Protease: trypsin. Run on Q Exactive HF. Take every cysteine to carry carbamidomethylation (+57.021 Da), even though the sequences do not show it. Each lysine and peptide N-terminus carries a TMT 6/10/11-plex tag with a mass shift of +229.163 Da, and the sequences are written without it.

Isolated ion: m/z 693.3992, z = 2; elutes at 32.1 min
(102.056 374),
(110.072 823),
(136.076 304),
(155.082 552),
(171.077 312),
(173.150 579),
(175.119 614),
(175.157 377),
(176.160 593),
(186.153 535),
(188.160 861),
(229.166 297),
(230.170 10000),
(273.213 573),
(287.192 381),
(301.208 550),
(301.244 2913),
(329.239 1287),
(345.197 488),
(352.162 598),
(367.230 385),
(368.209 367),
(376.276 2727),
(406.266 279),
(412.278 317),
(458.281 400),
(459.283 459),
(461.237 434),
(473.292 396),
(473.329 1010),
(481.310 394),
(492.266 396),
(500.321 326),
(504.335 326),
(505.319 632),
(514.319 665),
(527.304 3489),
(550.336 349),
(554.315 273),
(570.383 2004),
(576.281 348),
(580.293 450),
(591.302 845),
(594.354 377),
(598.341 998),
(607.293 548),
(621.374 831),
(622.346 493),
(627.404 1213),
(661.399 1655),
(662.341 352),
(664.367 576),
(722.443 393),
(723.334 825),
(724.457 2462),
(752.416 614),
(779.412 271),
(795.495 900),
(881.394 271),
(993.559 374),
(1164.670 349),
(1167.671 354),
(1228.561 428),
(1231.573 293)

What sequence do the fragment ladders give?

The precursor at m/z 693.3992 with charge 2+ has a neutral mass of 1384.784 Da.

For the y series, read from the C-terminus and start from water plus a proton (19.018):
y1 376.276: +357.258 = K(+229.16)
y2 473.329: +97.053 = P
y3 570.383: +97.054 = P
y4 627.404: +57.021 = G
y5 724.457: +97.053 = P
y6 795.495: +71.038 = A
Whole peptide (MH+) minus the last y ion: 590.30 = a gap, left open

b fragments, read from the N-terminus, starting with one proton (1.007):
b1 329.239: +328.232 = V with the terminal +229.16
b3 591.302: +262.063 = possibly D + M(+15.99), or M + M (order not shown)
b4 662.341: +71.039 = A

Combined: V(262.063 Da)APGPPK. These steps give only the mass of each gap.

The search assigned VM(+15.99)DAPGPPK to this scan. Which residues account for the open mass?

- M(+15.99)D: calculated 262.062, observed 262.063
The peptide's calculated mass is 1384.779 Da.

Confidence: 0.99
Matched peaks:
  230.170 cleaved tag
  301.244 a(1)+
  329.239 b(1)+
  376.276 y(1)+
  412.278 b(2)-CH4SO+
  473.329 y(2)+
  527.304 b(3)-CH4SO+
  570.383 y(3)+
  591.302 b(3)+
  598.341 b(4)-CH4SO+
  627.404 y(4)+
  661.399 prec-CH4SO++
  662.341 b(4)+
  724.457 y(5)+
  752.416 b(6)-CH4SO+
  795.495 y(6)+
  993.559 y(8)-CH4SO+